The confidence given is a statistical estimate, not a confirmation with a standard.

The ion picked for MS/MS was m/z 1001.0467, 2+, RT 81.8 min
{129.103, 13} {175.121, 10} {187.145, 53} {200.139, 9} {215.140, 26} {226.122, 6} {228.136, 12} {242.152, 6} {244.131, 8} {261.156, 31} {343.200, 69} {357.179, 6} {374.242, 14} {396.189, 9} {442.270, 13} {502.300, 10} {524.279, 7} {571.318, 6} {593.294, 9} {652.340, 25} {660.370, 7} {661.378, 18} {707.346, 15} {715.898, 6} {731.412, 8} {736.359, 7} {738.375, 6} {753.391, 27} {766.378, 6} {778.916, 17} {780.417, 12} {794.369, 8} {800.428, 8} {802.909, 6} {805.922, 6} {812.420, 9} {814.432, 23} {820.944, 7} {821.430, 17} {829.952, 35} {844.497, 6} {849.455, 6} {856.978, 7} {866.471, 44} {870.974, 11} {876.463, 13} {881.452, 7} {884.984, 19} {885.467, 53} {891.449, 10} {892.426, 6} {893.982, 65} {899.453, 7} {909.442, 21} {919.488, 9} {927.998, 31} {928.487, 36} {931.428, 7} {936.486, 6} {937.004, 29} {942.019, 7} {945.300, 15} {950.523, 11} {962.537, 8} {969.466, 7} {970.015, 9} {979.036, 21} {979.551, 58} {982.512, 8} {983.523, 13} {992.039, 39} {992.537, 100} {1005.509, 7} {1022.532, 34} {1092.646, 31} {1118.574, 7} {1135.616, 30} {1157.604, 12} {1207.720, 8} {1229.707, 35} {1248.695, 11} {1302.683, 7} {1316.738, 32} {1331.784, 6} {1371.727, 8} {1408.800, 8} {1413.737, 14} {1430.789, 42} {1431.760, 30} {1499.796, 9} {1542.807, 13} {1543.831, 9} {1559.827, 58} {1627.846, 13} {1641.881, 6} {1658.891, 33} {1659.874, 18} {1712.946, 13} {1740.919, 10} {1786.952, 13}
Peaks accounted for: no ion series assigned
Best hit: unassigned

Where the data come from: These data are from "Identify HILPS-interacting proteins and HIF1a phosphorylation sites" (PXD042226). Sample species: Homo sapiens. Recorded for this sample: material: RNA pull-down eluate; treatment: bait: biotinylated sense HILPS RNA. Proteolysis was carried out with trypsin. Data were collected with HCD fragmentation on Q Exactive.